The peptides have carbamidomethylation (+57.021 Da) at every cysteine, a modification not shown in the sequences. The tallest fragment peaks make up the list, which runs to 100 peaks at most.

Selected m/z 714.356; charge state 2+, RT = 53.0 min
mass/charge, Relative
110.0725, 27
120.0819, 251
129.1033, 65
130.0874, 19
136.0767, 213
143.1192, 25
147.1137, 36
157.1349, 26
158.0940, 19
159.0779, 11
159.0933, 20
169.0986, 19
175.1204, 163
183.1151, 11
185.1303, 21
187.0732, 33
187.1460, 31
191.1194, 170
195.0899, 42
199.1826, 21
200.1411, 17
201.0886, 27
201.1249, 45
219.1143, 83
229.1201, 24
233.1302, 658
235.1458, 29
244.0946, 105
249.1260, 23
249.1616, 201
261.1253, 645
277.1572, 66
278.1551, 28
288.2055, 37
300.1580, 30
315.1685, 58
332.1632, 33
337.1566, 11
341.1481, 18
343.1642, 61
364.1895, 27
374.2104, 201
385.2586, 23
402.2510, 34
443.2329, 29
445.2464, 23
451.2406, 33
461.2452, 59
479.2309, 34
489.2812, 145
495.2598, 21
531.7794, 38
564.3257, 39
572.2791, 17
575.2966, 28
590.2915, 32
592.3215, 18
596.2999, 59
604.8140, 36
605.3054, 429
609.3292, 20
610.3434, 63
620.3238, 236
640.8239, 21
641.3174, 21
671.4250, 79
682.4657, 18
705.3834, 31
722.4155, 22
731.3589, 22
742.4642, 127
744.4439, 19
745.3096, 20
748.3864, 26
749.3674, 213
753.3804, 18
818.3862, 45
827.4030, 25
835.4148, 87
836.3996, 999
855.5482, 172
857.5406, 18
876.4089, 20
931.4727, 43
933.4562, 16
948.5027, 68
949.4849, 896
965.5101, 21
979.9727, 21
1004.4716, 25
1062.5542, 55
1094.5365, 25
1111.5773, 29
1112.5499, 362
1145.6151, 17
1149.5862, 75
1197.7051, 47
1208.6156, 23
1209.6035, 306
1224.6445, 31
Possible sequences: {"FAPYLSQ[+0.9840]MSNLR": "secure, 99%"}
Modifications: deamidation on Q7
Elemental formula: C64H98N16O19S
Monoisotopic mass: 1426.6915 Da
Backbone bonds with an ion: 11 of 11
Observed mass: 1426.697 Da
Order not shown by the fragments: none
Annotated peaks: 175.1204 y(1); 288.2055 y(2); 402.2510 y(3); 489.2812 y(4); 620.3238 y(5); 749.3674 y(6); 836.3996 y(7); 949.4849 y(8); 1112.5499 y(9); 1209.6035 y(10); 605.3054 y(10)^2; 640.8239 y(11)^2; 219.1143 b(2); 479.2309 b(4); 592.3215 b(5); 158.0940 y(1)-17; 731.3589 y(6)-18; 818.3862 y(7)-18; 931.4727 y(8)-18; 1094.5365 y(9)-18; 596.2999 y(10)-18^2; 191.1194 a(2); 451.2406 a(4); 564.3257 a(5); 169.0986 int(AP); 183.1151 int(LS-18); 201.1249 int(LS); 233.1302 int(PY-28); 249.1616 int(YL-28); 261.1253 int(PY); 277.1572 int(YL); 315.1685 int(SNL); 332.1632 int(APY); 364.1895 int(YLS); 374.2104 int(PYL); 445.2464 int(APYL); 461.2452 int(PYLS); 590.2915 int(PYLSQ[+0.9840]); 120.0819 imm(F); 136.0767 imm(Y)

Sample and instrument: The material is from Homo sapiens. Digestion: trypsin. Precursor fragmentation: HCD.